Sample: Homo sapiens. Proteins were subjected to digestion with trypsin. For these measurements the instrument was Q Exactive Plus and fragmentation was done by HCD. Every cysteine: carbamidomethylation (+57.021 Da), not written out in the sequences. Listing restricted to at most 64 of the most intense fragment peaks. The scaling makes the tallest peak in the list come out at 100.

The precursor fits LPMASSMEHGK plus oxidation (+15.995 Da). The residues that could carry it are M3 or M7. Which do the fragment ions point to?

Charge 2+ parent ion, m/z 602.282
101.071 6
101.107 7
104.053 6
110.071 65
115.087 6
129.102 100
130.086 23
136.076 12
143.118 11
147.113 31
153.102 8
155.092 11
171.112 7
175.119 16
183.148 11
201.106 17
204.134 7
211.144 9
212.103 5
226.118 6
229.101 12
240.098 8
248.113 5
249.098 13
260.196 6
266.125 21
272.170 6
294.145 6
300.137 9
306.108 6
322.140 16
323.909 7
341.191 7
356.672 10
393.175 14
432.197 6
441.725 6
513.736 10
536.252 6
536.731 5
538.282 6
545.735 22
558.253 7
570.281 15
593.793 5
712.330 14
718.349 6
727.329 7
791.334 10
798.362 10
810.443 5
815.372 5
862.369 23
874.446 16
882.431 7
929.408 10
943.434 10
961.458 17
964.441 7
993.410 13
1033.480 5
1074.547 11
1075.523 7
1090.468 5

y7 at 791.334 and y8 at 862.369 will fit M7 but will not fit M3. Result: site M7, LPMASSM[Oxidation]EHGK.

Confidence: 90%
Interpreted peaks:
  101.107 Imm-K
  104.053 Imm-M
  110.071 Imm-H
  129.102 y1-H2O
  130.086 y1-NH3
  147.113 y1
  183.148 a2
  204.134 y2
  211.144 b2
  300.137 y5-H2O++
  341.191 y3
  513.736 y10-CH4SO++
  536.731 y10-H2O++
  545.735 y10++
  570.281 precursor-CH4SO++
  791.334 y7
  862.369 y8
  929.408 y9-CH4SO
  993.410 y9
  1090.468 y10